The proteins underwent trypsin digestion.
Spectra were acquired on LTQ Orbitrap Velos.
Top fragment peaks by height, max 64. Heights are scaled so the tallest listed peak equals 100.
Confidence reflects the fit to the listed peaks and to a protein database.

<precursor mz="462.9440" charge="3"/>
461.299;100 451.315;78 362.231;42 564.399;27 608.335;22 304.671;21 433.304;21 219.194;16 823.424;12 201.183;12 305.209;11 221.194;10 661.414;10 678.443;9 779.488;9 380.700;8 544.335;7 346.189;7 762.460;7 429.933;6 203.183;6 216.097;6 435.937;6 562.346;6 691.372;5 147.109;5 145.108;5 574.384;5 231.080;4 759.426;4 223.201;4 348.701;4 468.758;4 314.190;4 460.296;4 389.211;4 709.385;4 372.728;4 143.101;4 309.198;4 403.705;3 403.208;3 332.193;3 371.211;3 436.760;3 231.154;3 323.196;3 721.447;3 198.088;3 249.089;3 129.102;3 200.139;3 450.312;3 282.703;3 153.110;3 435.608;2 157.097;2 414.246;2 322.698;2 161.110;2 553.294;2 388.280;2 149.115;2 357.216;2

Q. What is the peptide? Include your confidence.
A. [+304.2054]-GVM[+15.9949]TNLK[+304.2054] (confident)

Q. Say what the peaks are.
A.
198.088  int(TN-H2O)
216.097  int(TN)
231.080  int(M[+15.9949]T-H2O)
249.089  int(M[+15.9949]T)
282.703  y2(2+)
305.209  cleaved tag
362.231  b1
433.304  a2
451.315  y1
461.299  b2
544.335  b3-CH4SO
564.399  y2
608.335  b3
661.414  y3-NH3
678.443  y3
691.372  b4-H2O
709.385  b4
759.426  b5-CH4SO
762.460  y4-NH3
779.488  y4
823.424  b5

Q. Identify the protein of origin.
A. Small ribosomal subunit protein uS8c (rps8, A0T0J2), residues 111 to 117.

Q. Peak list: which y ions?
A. y1, y2, y3 and y4.

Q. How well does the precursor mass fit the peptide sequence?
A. By calculation the m/z is 462.9460, which means an error of -4.3 ppm.